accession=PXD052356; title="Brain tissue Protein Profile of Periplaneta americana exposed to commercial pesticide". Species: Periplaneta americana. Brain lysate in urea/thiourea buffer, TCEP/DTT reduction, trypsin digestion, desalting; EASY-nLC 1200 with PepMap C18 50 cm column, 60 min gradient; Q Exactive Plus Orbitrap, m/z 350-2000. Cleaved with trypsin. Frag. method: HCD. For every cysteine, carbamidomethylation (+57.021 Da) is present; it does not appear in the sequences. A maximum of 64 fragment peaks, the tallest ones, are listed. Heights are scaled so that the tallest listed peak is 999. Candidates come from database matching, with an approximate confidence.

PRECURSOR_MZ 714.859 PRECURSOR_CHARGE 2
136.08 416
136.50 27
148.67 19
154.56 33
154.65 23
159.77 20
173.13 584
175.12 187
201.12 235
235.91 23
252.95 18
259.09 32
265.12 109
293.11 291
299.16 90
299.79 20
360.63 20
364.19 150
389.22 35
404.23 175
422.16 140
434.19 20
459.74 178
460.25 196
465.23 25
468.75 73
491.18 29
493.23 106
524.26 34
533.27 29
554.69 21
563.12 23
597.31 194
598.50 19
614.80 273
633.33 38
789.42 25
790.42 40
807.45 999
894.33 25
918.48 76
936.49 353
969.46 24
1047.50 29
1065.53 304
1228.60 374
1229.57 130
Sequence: SIYEEPLHAVDR
P(correct): 0.99
Alternative assignments: n/a
Modifications: none; Formula: C63H97N17O21; Calculated mass: 1427.7045 Da; Backbone bonds with an ion: 8 of 11; Source protein: Myofilin (ANN_18569, A0ABQ8SQC6); Observed mass: 1427.703 Da; Order not fixed by the main ion series: S1-I2, P6-L7, V10-D11
What each peak is: 136.08 [imm. Y], 173.13 [a2+], 175.12 [y1+], 201.12 [b2+], 259.09 [internal-EE], 265.12 [internal-YE-CO], 293.11 [internal-YE], 364.19 [b3+], 389.22 [y3+], 404.23 [y7++], 422.16 [internal-YEE], 459.74 [y8-H2O++], 460.25 [y4+], 465.23 [a4+], 468.75 [y8++], 493.23 [b4+], 524.26 [y9-H2O++], 533.27 [y9++], 597.31 [y5+], 614.80 [y10++], 633.33 [internal-PLHAVD], 790.42 [y7-NH3+], 807.45 [y7+], 918.48 [y8-H2O+], 936.49 [y8+], 969.46 [b8+], 1047.50 [y9-H2O+], 1065.53 [y9+], 1228.60 [y10+]